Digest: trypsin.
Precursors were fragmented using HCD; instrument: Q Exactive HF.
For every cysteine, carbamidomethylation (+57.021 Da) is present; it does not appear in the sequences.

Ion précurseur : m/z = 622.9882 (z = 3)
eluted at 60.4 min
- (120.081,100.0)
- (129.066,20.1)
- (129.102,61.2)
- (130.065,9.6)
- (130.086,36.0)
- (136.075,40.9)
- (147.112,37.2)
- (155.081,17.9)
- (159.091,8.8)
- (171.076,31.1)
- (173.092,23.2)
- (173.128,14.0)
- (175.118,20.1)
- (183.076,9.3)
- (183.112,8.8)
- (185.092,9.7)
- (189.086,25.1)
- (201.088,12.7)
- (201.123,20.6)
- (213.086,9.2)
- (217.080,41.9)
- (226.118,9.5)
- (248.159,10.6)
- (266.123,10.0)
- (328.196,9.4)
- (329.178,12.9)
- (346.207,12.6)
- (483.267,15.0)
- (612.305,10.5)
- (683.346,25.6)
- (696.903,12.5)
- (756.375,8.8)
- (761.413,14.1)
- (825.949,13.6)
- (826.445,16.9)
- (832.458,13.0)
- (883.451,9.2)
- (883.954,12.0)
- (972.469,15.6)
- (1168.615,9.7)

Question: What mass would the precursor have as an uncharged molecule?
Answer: With 1.00728 as the proton mass, (m/z − 1.00728) × 3 = 1865.943 Da.

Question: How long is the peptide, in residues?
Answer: The peptide has 16 residues.

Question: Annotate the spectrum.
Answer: [(147.112, "y1 +K"), (346.207, "y3 +QA"), (483.267, "y4 +H"), (612.305, "y5 +E"), (683.346, "y6 +A"), (696.903, "y12^2+"), (761.413, "y13^2+ +E"), (825.949, "y14^2+ +E"), (883.451, "y15^2+ +D"), (217.080, "b2 +TD"), (972.469, "b8"), (129.102, "y1-H2O"), (130.086, "y1-NH3"), (201.123, "y2-NH3"), (328.196, "y3-H2O"), (329.178, "y3-NH3"), (189.086, "a2"), (826.445, "y14^2+ 13C"), (883.954, "y15^2+ 13C")]

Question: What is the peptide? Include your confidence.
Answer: TDEELLRDLVAEHQAK
Confidence: near certain

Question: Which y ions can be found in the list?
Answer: y1, y3, y4, y5, y6, y12, y13, y14 and y15.

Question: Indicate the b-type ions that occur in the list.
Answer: b2 and b8.

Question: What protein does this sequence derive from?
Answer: Pseudouridylate synthase RPUSD2 (Rpusd2, Q149F1), residues 420 to 435.